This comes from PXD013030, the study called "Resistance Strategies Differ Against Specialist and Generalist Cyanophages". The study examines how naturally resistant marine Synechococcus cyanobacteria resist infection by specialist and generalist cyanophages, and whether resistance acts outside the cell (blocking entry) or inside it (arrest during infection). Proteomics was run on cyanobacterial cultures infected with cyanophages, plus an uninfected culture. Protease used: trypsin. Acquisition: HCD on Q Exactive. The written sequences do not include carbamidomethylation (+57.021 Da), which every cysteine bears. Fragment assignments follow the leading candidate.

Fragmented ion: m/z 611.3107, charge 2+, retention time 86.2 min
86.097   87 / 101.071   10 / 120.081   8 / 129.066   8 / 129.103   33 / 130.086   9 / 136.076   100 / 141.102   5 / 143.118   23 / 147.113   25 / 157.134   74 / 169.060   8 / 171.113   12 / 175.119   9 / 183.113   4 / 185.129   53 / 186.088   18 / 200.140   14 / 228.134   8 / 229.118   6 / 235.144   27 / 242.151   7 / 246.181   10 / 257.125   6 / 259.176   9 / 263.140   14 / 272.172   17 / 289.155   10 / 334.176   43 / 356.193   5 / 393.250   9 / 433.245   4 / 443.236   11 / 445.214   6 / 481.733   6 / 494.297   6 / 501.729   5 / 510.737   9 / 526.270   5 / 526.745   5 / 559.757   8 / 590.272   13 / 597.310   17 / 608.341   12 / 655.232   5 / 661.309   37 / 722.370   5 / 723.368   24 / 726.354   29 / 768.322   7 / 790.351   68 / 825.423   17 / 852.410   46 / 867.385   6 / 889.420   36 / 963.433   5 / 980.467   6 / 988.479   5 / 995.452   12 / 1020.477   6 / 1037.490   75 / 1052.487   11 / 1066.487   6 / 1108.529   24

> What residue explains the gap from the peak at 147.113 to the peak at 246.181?
The distance between the peaks is 99.068, which fits the residue mass of valine (V), 99.068.

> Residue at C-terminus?
K = lysine.

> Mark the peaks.
147.113 is y1 +K; 246.181 is y2 +V; 393.250 is y3 +F; 494.297 is y4 +T; 608.341 is y5 +N; 723.368 is y6 +D; 852.410 is y7 +E; 980.467 is y8 +Q; 1037.490 is y9 +G; 1108.529 is y10 +A; 185.129 is b2 +LA; 242.151 is b3 +G; 129.103 is y1-H2O; 130.086 is y1-NH3; 963.433 is y8-NH3; 481.733 is y8-H2O++; 510.737 is y9-NH3++; 157.134 is a2; 129.066 is int(AG); 186.088 is int(GQ); 257.125 is int(AGQ); 86.097 is immonium L/I; 101.071 is immonium Q; 120.081 is immonium F

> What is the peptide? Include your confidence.
LAGQEDNTFVK
Estimated confidence: 0.99
Another precursor seems to contribute: GLYVEAM[+15.9949]GNPR, 2+, precursor 611.80. Ions: 171.113 is b2; 175.119 is y1; 272.172 is y2; 334.176 is b3; 433.245 is b4; 443.236 is y4; 590.272 is y5; 661.309 is y6; 790.351 is y7; 889.420 is y8; 1052.487 is y9